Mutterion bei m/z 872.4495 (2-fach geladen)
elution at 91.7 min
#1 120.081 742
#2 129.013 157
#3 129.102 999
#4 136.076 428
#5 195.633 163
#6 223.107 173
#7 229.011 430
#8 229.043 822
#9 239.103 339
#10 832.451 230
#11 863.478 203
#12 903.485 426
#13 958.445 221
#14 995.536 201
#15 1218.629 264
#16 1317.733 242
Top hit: KALEGLQYPFAVTSYG, probability 0.90
Chemical formula: C82H122N18O24; Matched intensity: 40%; Backbone bonds with an ion: 4 of 15; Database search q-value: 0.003; Protein match: Nidogen-1 (NID1, P14543); Taxon: Homo sapiens; Precursor neutral mass: 1742.884 Da; Order not fixed by the main ion series: K1-Y8, P9-A11, T13-S14, Y15-G16
Fragment annotation:
#1 120.081 742 (imm. F)
#2 129.013 157 (unassigned)
#3 129.102 999 (unassigned)
#4 136.076 428 (imm. Y)
#5 195.633 163 (unassigned)
#6 223.107 173 (unassigned)
#7 229.011 430 (unassigned)
#8 229.043 822 (unassigned)
#9 239.103 339 (y2+)
#10 832.451 230 (unassigned)
#11 863.478 203 (unassigned)
#12 903.485 426 (b8+)
#13 958.445 221 (unassigned)
#14 995.536 201 (unassigned)
#15 1218.629 264 (b11+)
#16 1317.733 242 (b12+)

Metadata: Biological source: Homo sapiens. Sample details: material: frontal cortex; clinical group: Alzheimer's disease. Protease: Lys-N. The instrument in this experiment was Orbitrap Eclipse; ions were fragmented by HCD.